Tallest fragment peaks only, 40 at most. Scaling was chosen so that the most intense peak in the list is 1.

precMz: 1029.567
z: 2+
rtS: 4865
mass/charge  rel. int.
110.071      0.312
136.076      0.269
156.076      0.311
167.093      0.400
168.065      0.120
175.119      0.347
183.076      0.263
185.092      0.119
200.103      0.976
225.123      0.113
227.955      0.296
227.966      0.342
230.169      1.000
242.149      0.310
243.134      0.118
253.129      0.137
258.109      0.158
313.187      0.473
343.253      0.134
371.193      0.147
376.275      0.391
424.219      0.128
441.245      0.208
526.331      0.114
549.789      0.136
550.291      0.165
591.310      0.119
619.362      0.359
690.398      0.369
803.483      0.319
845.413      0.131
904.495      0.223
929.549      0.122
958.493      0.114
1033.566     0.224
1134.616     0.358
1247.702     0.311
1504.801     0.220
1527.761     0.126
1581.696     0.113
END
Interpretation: AQLQIEQLTTELANEK(tmt)
Conf.: 0.99
Not ruled out: -
PTMs: a TMT 6/10/11-plex tag on K16
Chemical formula: C86[13C]4H153N22[15N]O31
Cleavages seen: 11 of 15
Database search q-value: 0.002
Observed mass: 2057.119 Da
Peak labels: b(2)-NH3 (183.08), b(2) (200.10), IE-H2O internal (225.12), cleaved tag (230.17), QL internal (242.15), IE internal (243.13), EQ internal (258.11), b(3) (313.19), QIE internal (371.19), y(1) (376.28), b(4)-NH3 (424.22), b(4) (441.25), y(3) (619.36), y(4) (690.40), y(5) (803.48), y(7) (1033.57), y(8) (1134.62), y(9) (1247.70), y(11) (1504.80)

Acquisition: The sample derives from Drosophila melanogaster. Sample details: material: embryos; time: 18-24 h after egg laying; extract: anti-HA immunoprecipitation; mixed conditions: BRWD3-HA IP and Oregon-R control IP, 3 replicates each. For digestion, trypsin was used. The measurements used Orbitrap Fusion as the mass spectrometer and HCD for fragmentation.